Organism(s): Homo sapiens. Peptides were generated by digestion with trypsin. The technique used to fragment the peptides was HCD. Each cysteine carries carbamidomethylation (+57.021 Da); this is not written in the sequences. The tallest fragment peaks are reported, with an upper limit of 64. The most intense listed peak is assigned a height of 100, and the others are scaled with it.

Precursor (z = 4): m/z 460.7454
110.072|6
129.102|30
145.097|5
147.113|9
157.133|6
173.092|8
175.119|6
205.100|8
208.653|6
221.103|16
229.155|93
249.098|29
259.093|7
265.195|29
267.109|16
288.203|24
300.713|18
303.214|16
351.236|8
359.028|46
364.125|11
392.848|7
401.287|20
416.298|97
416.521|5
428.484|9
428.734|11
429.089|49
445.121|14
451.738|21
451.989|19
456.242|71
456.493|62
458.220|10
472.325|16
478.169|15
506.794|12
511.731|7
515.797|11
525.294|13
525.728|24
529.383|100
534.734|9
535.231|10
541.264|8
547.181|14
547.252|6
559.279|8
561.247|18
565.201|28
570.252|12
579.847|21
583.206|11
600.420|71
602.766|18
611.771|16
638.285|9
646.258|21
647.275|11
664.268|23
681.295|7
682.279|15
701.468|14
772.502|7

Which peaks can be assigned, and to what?
147.11 = y1 | 303.21 = y2 | 416.30 = y3 | 208.65 = y3++ | 529.38 = y4 | 265.20 = y4++ | 600.42 = y5 | 300.71 = y5++ | 701.47 = y6 | 351.24 = y6++ | 772.50 = y7 | 515.80 = y9++ | 579.85 = y10++ | 525.29 = y14+++ | 428.48 = y15++++ | 267.11 = b2 | 583.21 = b5 | 682.28 = b6 | 534.73 = b9++ | 570.25 = b10++ | 129.10 = y1-H2O | 506.79 = y9-H2O++ | 249.10 = b2-H2O | 364.13 = b3-H2O | 478.17 = b4-H2O | 565.20 = b5-H2O | 664.27 = b6-H2O | 525.73 = b9-H2O++ | 561.25 = b10-H2O++ | 611.77 = b11-H2O++ | 456.24 = p-H2O++++ | 456.49 = p-NH3++++ | 145.10 = internal AT-CO | 173.09 = internal AT | 259.09 = internal EE | 110.07 = immonium H | 428.73 = y15++++ iso1 | 535.23 = b9++ iso1

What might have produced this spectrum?
EHDNSVKEEATALLRK
Confidence: 0.99
Alternatives: none